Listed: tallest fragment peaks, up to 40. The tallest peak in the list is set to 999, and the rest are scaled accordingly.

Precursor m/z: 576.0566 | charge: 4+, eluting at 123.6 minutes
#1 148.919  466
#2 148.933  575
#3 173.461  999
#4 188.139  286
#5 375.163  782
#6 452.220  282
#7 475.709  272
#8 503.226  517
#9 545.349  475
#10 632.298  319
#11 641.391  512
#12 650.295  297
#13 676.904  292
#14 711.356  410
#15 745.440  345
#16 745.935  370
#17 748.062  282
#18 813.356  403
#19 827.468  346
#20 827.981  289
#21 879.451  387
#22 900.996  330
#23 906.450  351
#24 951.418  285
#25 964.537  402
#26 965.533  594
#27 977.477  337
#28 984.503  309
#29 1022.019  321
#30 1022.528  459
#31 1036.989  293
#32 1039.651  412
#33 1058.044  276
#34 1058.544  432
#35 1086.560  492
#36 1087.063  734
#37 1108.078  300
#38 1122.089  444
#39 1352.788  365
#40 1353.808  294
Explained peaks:
- z3 +DEK, 375.163
- z4 +Q, 503.226
- z5 +F, 650.295
- z6 +Y, 813.356
- z7(2+) +H, 475.709
- z10(2+) +IEA, 632.298
- z14(2+), 879.451
- z16(2+) +LP, 984.503
- z17(2+) +F, 1058.044
- c2 +AV, 188.139
- c5 +FLP, 545.349
- c9, 1039.651
- c11(2+) +IE, 641.391
- c12 +A, 1352.788
- c12(2+), 676.904
- c13(2+) +H, 745.440
- c16(2+) +YFQ, 964.537
- c18(2+) +DE, 1086.560
- z7+H, 951.418
- z17(2+) 13C, 1058.544
- c18(2+) 13C, 1087.063
Peptide call: AVFLPLPQRIEAHYFQDEK
Match probability: 99%
Modified residues: none
Matched intensity: 53%
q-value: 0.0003
Protein's organism: Mus musculus

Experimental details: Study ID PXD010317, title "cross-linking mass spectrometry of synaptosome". The origin of the sample is Mus musculus. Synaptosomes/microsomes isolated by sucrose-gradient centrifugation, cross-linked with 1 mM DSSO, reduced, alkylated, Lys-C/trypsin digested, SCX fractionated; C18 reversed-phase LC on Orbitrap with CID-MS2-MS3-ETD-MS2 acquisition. Sample details: run type: fraction series; strain: C57BL/6; material: cerebellum; extract: synaptosome fraction; treatment: DSSO cross-linking; fraction: SCX fraction 19. Cleaved with trypsin. Data were collected with ETD fragmentation on LTQ Orbitrap Elite.